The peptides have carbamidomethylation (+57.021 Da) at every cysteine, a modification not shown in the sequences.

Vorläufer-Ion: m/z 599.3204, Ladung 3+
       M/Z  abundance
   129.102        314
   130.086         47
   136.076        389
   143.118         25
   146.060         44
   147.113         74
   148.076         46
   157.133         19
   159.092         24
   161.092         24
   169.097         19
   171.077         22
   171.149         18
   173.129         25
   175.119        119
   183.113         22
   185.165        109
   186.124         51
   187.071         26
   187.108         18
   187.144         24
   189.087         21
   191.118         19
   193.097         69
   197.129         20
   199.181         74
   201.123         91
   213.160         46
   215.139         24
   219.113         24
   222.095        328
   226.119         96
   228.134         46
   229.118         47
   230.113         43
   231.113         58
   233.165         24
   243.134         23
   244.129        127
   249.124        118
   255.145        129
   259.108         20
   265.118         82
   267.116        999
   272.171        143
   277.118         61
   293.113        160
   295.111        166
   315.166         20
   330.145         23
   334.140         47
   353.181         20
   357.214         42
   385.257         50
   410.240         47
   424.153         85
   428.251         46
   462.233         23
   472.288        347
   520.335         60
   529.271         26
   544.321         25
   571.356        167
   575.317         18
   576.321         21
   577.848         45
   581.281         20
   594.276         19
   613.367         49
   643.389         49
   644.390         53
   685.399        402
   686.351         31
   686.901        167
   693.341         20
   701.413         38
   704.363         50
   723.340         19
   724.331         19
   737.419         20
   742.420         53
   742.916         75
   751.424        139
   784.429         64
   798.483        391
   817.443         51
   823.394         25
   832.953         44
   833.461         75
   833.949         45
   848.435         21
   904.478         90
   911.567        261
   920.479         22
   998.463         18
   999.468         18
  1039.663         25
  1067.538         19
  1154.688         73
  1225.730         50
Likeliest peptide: MYEFADKLINVSLPR
Confidence in the match: 99%
Other candidates: none close
Modifications: none
Chemical formula: C82H130N20O23S
Theoretical neutral mass: 1794.9338 Da
Precursor mass error: +3.1 ppm
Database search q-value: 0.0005
Precursor neutral mass: 1794.939 Da
Peak assignments: imm Y = 136.076 | internal-VS-H2O = 169.097 | internal-SL-CO = 173.129 | y1 = 175.119 | internal-SL-H2O = 183.113 | internal-AD = 187.071 | internal-VS = 187.108 | internal-FA-CO = 191.118 | internal-SL = 201.123 | internal-FA = 219.113 | y4-NH3++ = 228.134 | internal-DK = 244.129 | internal-EF-CO = 249.124 | y2-NH3 = 255.145 | internal-EF-H2O = 259.108 | internal-YE-CO = 265.118 | a2 = 267.116 | y2 = 272.171 | internal-EF = 277.118 | internal-YE = 293.113 | b2 = 295.111 | internal-ADK = 315.166 | internal-FAD = 334.140 | internal-DKL = 357.214 | y3 = 385.257 | b3 = 424.153 | internal-ADKL = 428.251 | internal-FADK = 462.233 | y4 = 472.288 | y9++ = 520.335 | y5 = 571.356 | y10++ = 577.848 | y11++ = 613.367 | y6 = 685.399 | y12++ = 686.901 | y13-H2O++ = 742.420 | y13-NH3++ = 742.916 | y13++ = 751.424 | y7 = 798.483 | y14++ = 832.953 | y14++ 13C = 833.461 | y8 = 911.567 | b8 = 998.463 | b8 13C = 999.468 | y9 = 1039.663 | y10 = 1154.688 | y11 = 1225.730

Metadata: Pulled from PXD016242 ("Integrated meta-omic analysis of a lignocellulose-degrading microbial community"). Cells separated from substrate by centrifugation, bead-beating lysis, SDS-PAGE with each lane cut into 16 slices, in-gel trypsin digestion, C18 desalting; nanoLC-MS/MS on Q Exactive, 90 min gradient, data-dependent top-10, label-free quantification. The sample: organism: SEM1b microbial consortium (Ruminiclostridium thermocellum, Coprothermobacter proteolyticus, Methanothermobacter thermautotrophicus and others); material: cells from culture; medium: spruce cellulose medium; time: 13 h. Enzyme used for proteolysis: trypsin. The peptide ions were fragmented by HCD; the mass spectrometer was Q Exactive.